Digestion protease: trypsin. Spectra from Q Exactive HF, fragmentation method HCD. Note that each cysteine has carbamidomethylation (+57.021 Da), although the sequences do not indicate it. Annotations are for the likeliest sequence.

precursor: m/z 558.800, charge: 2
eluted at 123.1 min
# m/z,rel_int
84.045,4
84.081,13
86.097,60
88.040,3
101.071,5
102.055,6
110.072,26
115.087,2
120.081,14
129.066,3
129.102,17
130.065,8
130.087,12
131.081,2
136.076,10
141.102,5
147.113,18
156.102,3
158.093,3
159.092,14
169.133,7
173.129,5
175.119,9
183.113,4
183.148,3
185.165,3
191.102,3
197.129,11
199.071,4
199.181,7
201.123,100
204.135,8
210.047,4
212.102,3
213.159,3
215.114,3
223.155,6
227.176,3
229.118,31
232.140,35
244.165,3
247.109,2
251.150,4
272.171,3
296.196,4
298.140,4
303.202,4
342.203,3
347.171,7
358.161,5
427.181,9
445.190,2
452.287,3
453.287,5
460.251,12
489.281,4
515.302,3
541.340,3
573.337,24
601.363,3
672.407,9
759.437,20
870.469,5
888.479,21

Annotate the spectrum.
175.119 y1 +R; 232.140 y2 +G; 347.171 y3 +D; 460.251 y4 +L; 573.337 y5 +I; 672.407 y6 +V; 759.437 y7 +S; 888.479 y8 +E; 229.118 b2 +DI; 358.161 b3 +E; 445.190 b4 +S; 158.093 y1-NH3; 215.114 y2-NH3; 870.469 y8-H2O; 427.181 b4-H2O; 88.040 a1; 201.123 a2; 185.165 internal VI-CO; 199.181 internal IL-CO; 213.159 internal VI; 227.176 internal IL; 342.203 internal ILD; 84.045 immonium E-H2O; 86.097 immonium L/I; 102.055 immonium E

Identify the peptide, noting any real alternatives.
DIESVILDGR (0.99)